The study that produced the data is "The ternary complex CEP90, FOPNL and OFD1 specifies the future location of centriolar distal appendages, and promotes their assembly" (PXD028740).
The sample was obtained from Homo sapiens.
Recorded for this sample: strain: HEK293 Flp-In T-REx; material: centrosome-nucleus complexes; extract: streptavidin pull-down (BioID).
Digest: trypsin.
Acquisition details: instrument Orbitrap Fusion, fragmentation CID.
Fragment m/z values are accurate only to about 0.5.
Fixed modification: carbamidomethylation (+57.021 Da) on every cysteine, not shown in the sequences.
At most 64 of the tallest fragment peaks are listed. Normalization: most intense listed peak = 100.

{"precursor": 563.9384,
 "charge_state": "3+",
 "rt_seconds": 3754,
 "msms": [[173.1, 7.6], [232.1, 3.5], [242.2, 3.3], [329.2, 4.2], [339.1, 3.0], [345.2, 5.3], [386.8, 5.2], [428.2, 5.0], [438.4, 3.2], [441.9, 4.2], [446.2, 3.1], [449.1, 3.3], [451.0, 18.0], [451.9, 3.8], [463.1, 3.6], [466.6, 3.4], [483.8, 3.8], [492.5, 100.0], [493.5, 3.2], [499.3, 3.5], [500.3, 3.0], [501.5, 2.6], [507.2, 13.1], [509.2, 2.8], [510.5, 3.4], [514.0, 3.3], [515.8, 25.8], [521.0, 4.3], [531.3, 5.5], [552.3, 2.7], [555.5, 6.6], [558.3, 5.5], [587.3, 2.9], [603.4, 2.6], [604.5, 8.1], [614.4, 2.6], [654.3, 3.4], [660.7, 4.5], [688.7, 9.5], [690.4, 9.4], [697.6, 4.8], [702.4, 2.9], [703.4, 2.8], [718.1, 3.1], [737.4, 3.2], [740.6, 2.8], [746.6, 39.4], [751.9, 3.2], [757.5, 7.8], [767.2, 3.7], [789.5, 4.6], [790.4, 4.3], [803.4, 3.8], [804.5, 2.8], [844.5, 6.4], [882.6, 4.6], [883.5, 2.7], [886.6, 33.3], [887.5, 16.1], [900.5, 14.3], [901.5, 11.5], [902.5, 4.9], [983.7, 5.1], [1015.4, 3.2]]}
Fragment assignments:
m/z 242.2: b2-H2O
m/z 345.2: y3
m/z 446.2: b4
m/z 451.0: y8^2
m/z 587.3: y5
m/z 702.4: y6
m/z 803.4: y7
m/z 900.5: y8
Putative peptide: CVSVQTDPTDEIPTK - confident
Chemical formula: C70H116N18O28S | Theoretical neutral mass: 1688.7927 Da | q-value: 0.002 | Protein: Protein SON (SON, P18583) | Location: 92-106